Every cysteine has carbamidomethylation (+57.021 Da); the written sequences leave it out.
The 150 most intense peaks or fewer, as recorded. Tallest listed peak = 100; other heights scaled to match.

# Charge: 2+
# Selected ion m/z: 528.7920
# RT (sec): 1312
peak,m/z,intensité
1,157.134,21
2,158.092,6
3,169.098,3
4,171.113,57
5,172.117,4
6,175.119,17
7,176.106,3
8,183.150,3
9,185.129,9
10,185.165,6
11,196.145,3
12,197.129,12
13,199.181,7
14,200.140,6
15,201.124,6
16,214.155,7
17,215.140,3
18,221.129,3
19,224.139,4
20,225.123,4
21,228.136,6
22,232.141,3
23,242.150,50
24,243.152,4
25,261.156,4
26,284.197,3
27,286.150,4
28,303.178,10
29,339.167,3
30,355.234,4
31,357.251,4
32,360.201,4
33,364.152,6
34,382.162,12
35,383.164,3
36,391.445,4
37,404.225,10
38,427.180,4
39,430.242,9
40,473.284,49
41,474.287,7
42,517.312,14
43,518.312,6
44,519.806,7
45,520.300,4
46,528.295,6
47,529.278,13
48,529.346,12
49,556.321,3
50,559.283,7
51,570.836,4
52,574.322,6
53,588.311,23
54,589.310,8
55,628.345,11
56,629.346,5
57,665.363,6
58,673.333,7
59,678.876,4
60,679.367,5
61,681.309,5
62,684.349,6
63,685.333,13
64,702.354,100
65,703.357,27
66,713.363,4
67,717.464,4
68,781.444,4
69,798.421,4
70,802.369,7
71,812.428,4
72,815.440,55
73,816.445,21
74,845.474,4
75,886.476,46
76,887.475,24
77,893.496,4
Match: GLAIM(+15.99)SRHR (65%)
Measured neutral mass: 1055.569 Da
Peak assignments: 157.13 is internal LA-28, 158.09 is y1-17, 171.11 is b2, 172.12 is b2 iso1, 175.12 is y1, 185.13 is internal LA, 214.16 is a3, 224.14 is b3-18, 242.15 is b3, 243.15 is b3 iso1, 355.23 is b4, 702.35 is y5, 703.36 is y5 iso1, 886.48 is y7, 887.48 is y7 iso1

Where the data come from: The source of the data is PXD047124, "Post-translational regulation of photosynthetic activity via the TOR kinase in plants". Biological source: Nicotiana benthamiana. Recorded for this sample: material: leaf; treatment: biotin labelling; extract: streptavidin enrichment of biotinylated proteins. The peptides result from digestion with trypsin. Fragmentation by HCD; spectra measured on Q Exactive.